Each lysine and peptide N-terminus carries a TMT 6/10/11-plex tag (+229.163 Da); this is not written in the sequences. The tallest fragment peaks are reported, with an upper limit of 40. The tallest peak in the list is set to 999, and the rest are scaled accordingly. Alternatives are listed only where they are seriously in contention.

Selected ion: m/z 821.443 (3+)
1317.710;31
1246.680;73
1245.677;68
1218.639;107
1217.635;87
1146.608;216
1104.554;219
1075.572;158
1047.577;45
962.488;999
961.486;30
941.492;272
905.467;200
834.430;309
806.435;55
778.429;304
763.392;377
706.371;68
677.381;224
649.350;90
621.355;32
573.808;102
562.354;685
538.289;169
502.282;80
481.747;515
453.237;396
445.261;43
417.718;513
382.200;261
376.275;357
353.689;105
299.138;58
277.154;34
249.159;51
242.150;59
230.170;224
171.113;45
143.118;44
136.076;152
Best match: SGAGFGGAAGLAVLYYTDWK - 99%
PTMs: only the fixed ones
Formula: C110[13C]8H174N24[15N]2O31
Backbone bonds with an ion: 17 of 19
Source protein: GEO11443p1 (UQCR-6.4, Q500Y7)
Position in protein: 21-40
Neutral mass: 2461.307 Da
Residues the ladder does not order: S1-A3
Peak labels:
- 136.076: immonium Y
- 143.118: internal-GL-CO
- 171.113: internal-GL
- 230.170: intact tag
- 242.150: internal-AGL
- 249.159: internal-LY-CO
- 277.154: internal-LY
- 376.275: y1
- 445.261: b3
- 502.282: b4
- 562.354: y2
- 621.355: a5
- 649.350: b5
- 677.381: y3
- 706.371: b6
- 763.392: b7
- 778.429: y4
- 806.435: y12-NH3²⁺
- 834.430: b8
- 905.467: b9
- 941.492: y5
- 962.488: b10
- 1047.577: a11
- 1075.572: b11
- 1104.554: y6
- 1146.608: b12
- 1217.635: y7
- 1218.639: y7 13C
- 1245.677: b13
- 1246.680: b13 13C

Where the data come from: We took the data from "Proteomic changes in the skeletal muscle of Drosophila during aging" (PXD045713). The analysed material came from Drosophila melanogaster. The sample: run type: fraction series; strain: w1118; material: thorax (skeletal muscle), male; mixed conditions: age 1 week and 8 weeks; fraction: 8. Proteins were digested with trypsin. Note that the data were acquired on Orbitrap Fusion with HCD fragmentation.